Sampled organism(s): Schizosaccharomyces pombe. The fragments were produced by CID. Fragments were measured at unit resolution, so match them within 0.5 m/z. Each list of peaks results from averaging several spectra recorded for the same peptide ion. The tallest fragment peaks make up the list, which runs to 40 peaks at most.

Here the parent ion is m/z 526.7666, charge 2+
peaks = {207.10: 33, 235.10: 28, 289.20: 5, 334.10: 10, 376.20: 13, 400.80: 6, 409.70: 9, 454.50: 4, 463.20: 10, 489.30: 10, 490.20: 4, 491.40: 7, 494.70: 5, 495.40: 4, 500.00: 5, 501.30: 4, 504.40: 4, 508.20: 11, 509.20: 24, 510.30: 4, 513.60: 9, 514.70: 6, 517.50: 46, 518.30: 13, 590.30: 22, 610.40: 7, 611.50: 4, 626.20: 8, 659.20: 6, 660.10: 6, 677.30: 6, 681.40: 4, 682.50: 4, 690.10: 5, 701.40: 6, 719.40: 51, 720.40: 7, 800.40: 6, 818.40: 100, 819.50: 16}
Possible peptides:
#1 SFVETLNDK	99%
Chemical formula: C46H73N11O17
Share of listed intensity explained: 71%
Source protein: Alkaline phosphatase (SPBC14F5.13c, O60109)
Explained peaks:
a2: 207.10
b2: 235.10
b3: 334.10
y3: 376.20
y7++: 409.70
b4: 463.20
y4: 489.30
y4 M+1: 490.20
prec-H2O++: 517.50
y5: 590.30
b6: 677.30
y6-H2O: 701.40
y6: 719.40
y6 M+1: 720.40
y7-H2O: 800.40
y7: 818.40
y7 M+1: 819.50